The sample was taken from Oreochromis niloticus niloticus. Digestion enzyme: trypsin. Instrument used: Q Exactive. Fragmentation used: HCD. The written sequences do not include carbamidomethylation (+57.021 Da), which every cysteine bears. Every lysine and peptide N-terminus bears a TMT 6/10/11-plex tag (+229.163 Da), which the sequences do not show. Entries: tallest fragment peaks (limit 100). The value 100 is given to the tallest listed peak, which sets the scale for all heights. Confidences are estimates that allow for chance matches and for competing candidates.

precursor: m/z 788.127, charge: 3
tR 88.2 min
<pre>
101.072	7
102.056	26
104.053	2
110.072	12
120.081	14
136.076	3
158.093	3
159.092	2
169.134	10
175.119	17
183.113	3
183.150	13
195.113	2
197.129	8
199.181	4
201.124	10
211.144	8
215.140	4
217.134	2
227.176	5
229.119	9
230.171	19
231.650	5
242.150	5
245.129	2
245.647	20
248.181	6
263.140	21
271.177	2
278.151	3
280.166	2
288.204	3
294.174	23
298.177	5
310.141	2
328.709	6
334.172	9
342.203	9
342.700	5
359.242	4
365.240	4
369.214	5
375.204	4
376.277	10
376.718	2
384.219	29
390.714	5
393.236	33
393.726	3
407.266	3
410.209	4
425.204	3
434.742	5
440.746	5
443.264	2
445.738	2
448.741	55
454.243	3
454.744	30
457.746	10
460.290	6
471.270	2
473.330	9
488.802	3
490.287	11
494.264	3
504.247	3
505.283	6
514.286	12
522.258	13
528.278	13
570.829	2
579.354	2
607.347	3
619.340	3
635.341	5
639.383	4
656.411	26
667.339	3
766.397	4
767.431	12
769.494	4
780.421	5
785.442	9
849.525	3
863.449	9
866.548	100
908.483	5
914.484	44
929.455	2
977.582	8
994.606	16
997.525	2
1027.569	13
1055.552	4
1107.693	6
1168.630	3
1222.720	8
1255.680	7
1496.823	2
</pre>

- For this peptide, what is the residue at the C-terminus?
  Arginine [R].

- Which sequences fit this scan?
  YPPPTELLDLQPLPVTALR, probability 99%

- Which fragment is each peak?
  {"Q immonium": 101.07, "E immonium": 102.06, "Y immonium": 136.08, "y1-NH3": 158.09, "y1": 175.12, "cleaved tag": 230.17, "y2-NH3": 271.18, "internal PVT-H2O": 280.17, "y2": 288.20, "internal PVT": 298.18, "y6^2": 328.71, "internal LLD": 342.20, "y3": 359.24, "a1": 365.24, "internal PVTA": 369.21, "b1": 393.24, "internal PLPV": 407.27, "internal PPTE": 425.20, "y4-NH3": 443.26, "y4": 460.29, "y9-H2O^2": 488.80, "b2": 490.29, "internal PPPTE": 522.26, "internal PLPVTA": 579.35, "internal PPPTEL": 635.34, "y6-NH3": 639.38, "y6": 656.41, "b5-H2O": 767.43, "y7": 769.49, "b5": 785.44, "y8-NH3": 849.53, "y8": 866.55, "b6": 914.48, "y9-NH3": 977.58, "y9": 994.61, "b7": 1027.57, "y10": 1107.69, "y11": 1222.72, "b9": 1255.68, "b11": 1496.82}

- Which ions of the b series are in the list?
  b1, b2, b5, b6, b7, b9 and b11.

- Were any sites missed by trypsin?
  None were missed.